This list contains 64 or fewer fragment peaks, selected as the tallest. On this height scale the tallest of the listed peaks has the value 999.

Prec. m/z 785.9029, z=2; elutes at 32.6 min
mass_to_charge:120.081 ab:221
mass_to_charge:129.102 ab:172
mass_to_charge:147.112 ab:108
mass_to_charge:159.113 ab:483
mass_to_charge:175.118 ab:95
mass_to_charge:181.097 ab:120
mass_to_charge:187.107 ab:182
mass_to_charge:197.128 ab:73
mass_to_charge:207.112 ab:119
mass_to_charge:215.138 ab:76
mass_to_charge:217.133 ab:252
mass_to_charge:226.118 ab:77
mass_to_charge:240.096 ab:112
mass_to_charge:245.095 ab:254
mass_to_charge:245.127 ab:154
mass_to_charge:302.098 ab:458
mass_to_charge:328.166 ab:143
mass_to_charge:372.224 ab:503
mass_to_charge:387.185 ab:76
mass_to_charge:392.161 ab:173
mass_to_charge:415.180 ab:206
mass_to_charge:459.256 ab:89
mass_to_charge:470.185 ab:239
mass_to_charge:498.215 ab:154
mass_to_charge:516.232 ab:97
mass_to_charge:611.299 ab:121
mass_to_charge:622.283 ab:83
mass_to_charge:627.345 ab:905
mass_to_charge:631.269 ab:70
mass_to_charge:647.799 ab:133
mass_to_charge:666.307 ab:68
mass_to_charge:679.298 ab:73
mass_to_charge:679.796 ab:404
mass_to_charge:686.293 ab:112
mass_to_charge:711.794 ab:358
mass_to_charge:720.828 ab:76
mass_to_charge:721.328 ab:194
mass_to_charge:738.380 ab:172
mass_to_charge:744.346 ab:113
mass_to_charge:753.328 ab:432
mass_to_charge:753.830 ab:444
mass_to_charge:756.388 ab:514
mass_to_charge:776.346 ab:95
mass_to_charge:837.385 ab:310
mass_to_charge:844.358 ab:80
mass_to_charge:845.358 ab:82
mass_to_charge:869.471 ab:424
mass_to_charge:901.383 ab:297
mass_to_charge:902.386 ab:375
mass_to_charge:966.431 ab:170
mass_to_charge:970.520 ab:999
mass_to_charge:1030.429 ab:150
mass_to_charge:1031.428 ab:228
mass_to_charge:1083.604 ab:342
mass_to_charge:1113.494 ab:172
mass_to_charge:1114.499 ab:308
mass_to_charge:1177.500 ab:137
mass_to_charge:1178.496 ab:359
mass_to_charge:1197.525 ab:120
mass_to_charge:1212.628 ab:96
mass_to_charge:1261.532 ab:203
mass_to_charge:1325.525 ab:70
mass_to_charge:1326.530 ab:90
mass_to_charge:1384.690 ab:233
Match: SVN[Deamidated]GEITIEPASPGAK (confident)
Mods: deamidation on N3 | Molecular formula: C67H111N17O26 | Calculated mass: 1569.7886 Da | Precursor error: +1.7 ppm | Bond coverage: 9 of 15 | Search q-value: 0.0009 | Measured neutral mass: 1569.791 Da | Order taken from the database: S1-V2, N3-E5, P10-A11, P13-A15
Interpreted peaks: 129.102 y1-H2O | 147.112 y1 | 159.113 a2 | 187.107 b2 | 226.118 int(PGA) | 302.098 int(N[Deamidated]GE) | 372.224 y4 | 415.180 int(N[Deamidated]GEI) | 459.256 y5 | 470.185 b5-H2O | 627.345 y7 | 738.380 y8-H2O | 756.388 y8 | 869.471 y9 | 970.520 y10 | 1083.604 y11 | 1384.690 y14

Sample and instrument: Proteins were subjected to digestion with trypsin. Note that fragmentation was by HCD.